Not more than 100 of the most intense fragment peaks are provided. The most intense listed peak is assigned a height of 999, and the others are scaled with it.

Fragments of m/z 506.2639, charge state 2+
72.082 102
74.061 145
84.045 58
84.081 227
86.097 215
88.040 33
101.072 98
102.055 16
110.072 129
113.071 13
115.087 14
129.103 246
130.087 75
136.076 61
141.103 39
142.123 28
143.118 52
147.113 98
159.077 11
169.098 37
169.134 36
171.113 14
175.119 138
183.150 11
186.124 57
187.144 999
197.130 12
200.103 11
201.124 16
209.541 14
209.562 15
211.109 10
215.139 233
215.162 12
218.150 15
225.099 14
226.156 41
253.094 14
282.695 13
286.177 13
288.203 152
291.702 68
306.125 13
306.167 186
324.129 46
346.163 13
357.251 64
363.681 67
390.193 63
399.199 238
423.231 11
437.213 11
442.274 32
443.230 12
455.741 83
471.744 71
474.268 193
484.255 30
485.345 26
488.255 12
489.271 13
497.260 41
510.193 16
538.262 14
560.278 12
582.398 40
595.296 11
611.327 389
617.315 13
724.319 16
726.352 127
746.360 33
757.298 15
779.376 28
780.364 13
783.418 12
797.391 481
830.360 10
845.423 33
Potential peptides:
#1 TIADHGELR (firm, 99%)
Modifications: none | Molecular formula: C42H70N14O15 | Calculated monoisotopic mass: 1010.5145 Da | Precursor mass error: -1.2 ppm | Bond coverage: 7 of 8
What each peak is: 74.06 a1 | 84.05 Imm-E-H2O | 86.10 Imm-L/I | 88.04 Imm-D | 102.06 Imm-E | 110.07 Imm-H | 175.12 y1 | 187.14 a2 | 197.13 b2-H2O | 215.14 b2 | 225.10 internal DH-CO | 253.09 internal DH | 286.18 b3 | 288.20 y2 | 306.17 y5++ | 324.13 internal ADH | 363.68 y6++ | 390.19 y7-H2O++ | 399.20 y7++ | 437.21 internal IADH | 455.74 y8++ | 474.27 y4 | 497.26 parent-H2O++ | 538.26 b5 | 611.33 y5 | 726.35 y6 | 779.38 y7-H2O | 780.36 y7-NH3 | 797.39 y7

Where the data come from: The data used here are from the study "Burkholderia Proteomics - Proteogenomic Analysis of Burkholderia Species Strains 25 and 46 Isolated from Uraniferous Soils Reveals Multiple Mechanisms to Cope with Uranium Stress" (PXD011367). Sampled organism(s): Burkholderia sp. H5.7(2011). Experimental condition: strain: SRS-46; genome: SAMN08567954; material: cells; treatment: uranyl nitrate; dose: 1000 µM uranium; time: 1 day; medium: 4 M medium with 0.04% yeast extract. Digested with trypsin. Tandem mass spectra were obtained on Q Exactive.